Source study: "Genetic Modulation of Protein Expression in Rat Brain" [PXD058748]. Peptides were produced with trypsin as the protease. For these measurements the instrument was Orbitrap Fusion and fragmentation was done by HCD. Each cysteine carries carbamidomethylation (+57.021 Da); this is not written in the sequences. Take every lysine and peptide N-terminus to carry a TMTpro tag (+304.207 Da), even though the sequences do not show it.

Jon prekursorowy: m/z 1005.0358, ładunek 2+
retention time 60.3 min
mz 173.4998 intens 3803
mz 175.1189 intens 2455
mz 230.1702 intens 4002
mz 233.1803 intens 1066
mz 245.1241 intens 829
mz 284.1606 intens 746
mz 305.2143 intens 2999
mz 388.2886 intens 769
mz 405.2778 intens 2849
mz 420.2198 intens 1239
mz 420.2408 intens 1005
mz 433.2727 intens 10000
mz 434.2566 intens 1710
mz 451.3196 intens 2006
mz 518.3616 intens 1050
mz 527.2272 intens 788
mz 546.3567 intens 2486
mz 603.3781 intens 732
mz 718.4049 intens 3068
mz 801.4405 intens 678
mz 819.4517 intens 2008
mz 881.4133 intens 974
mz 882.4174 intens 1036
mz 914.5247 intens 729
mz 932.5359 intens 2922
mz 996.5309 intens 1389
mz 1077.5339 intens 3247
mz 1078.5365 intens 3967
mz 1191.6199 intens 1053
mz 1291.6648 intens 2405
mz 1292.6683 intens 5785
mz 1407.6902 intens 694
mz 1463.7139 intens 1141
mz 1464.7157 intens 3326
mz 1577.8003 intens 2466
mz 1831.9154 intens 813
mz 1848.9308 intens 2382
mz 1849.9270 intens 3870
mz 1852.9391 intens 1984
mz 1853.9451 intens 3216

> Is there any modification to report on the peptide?
Nope.

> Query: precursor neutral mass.
Neutral mass = 2 × (m/z − 1.00728) = 2008.057 Da.

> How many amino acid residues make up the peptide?
Number of residues: 16.

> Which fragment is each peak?
b1 = 433.2727, y10 isotope = 1078.5365, y10 = 1077.5339, b4 = 718.4049, tag ion = 305.2143, b6 = 932.5359, a1 = 405.2778, b2 = 546.3567, y1 = 175.1189, y12 = 1291.6648, b5 = 819.4517, parent-NH3++ = 996.5309, y4 = 420.2198, y14 = 1463.7139, a2 = 518.3616, y8 isotope = 882.4174, y8 = 881.4133, y2-NH3 = 245.1241, internal PVS = 284.1606, b3 = 603.3781, b6-H2O = 914.5247, b5-H2O = 801.4405

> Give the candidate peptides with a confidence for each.
QIGDTLPVSCTISASR
How sure: firm